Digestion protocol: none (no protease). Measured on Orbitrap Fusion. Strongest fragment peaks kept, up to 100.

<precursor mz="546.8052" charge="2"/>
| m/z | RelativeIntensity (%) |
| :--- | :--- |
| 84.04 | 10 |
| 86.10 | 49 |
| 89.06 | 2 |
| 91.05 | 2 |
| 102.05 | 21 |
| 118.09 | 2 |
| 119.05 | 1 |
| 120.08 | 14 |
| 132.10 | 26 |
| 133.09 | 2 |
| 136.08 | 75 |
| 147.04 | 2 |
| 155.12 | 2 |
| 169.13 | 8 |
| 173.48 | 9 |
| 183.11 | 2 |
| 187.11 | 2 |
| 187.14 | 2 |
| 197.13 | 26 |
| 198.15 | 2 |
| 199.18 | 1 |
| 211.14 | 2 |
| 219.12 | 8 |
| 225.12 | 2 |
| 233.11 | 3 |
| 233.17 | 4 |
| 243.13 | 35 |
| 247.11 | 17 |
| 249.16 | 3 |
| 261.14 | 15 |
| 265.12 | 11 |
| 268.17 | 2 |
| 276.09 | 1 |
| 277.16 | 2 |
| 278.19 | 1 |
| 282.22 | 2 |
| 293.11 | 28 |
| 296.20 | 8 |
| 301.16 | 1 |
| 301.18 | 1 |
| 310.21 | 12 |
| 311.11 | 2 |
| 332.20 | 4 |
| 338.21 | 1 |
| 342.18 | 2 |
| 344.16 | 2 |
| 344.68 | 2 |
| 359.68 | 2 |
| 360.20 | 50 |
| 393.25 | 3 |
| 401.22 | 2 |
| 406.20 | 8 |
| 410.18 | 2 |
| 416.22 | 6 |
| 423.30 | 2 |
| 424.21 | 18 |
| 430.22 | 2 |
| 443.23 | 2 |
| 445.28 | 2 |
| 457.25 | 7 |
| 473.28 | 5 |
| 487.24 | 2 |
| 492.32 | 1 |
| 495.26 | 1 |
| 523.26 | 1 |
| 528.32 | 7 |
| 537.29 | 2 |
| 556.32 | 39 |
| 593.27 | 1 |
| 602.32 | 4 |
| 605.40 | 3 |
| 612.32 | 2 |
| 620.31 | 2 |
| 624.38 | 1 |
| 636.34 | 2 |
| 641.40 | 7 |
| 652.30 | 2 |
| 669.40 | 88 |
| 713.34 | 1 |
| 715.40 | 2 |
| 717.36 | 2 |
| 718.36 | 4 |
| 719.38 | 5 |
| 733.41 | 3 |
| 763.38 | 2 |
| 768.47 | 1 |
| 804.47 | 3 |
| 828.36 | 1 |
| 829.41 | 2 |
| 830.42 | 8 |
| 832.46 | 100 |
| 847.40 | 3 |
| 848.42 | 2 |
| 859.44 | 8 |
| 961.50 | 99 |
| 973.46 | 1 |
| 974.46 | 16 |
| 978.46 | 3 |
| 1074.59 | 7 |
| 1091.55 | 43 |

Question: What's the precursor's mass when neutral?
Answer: Multiplying (m/z − 1.00728) by 2 gives a neutral mass of 1091.596 Da.

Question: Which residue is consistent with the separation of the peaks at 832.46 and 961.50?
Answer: Gap: 129.04 | Match: glutamate (E) | Residue mass: 129.04

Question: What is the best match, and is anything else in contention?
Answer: M(ox)VLPVIYEL
Confidence: 99%
Other candidates: -

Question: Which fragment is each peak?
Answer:
* 132.10 = y1
* 261.14 = y2
* 424.21 = y3
* 537.29 = y4
* 733.41 = y6
* 247.11 = b2
* 360.20 = b3
* 457.25 = b4
* 556.32 = b5
* 669.40 = b6
* 832.46 = b7
* 961.50 = b8
* 243.13 = y2-H2O
* 406.20 = y3-H2O
* 715.40 = y6-H2O
* 183.11 = b2-CH4SO
* 296.20 = b3-CH4SO
* 342.18 = b3-H2O
* 393.25 = b4-CH4SO
* 492.32 = b5-CH4SO
* 605.40 = b6-CH4SO
* 768.47 = b7-CH4SO
* 219.12 = a2
* 332.20 = a3
* 528.32 = a5
* 641.40 = a6
* 804.47 = a7
* 169.13 = PV-CO internal
* 197.13 = PV internal
* 211.14 = LP internal
* 249.16 = IY-CO internal
* 265.12 = YE-CO internal
* 277.16 = IY internal
* 293.11 = YE internal
* 310.21 = VLP internal
* 423.30 = LPVI internal
* 473.28 = PVIY internal
* 602.32 = PVIYE internal
* 84.04 = immonium E-H2O
* 86.10 = immonium L/I
* 102.05 = immonium E
* 136.08 = immonium Y

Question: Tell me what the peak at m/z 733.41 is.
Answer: m/z 733.41 is identified as y6, representing the last 6 residues (PVIYEL), charge 1+.